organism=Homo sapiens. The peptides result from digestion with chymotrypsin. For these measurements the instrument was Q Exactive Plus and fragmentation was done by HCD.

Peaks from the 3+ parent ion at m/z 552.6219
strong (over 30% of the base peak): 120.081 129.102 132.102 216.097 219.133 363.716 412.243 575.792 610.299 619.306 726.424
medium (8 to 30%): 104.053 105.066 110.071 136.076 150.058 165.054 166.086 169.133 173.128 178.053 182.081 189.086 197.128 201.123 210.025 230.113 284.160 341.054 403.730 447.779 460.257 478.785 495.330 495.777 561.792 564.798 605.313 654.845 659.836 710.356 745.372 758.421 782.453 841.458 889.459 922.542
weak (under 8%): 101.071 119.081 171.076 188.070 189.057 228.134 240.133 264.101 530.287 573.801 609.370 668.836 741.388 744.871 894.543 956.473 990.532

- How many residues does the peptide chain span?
  Length: 15 residues.

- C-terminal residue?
  L/I, leucine or isoleucine.

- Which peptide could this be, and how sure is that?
  RGLQVVEHAC[+57.0215]SVTSL - 99%

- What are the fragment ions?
  101.071 immonium Q, 110.071 immonium H, 132.102 y1, 201.123 y2-H2O, 219.133 y2, 460.257 b8^2+, 495.777 b9^2+, 575.792 b10^2+, 610.299 b11-H2O^2+, 619.306 b11^2+, 659.836 b12-H2O^2+, 668.836 b12^2+, 710.356 b13-H2O^2+, 782.453 b7, 990.532 b9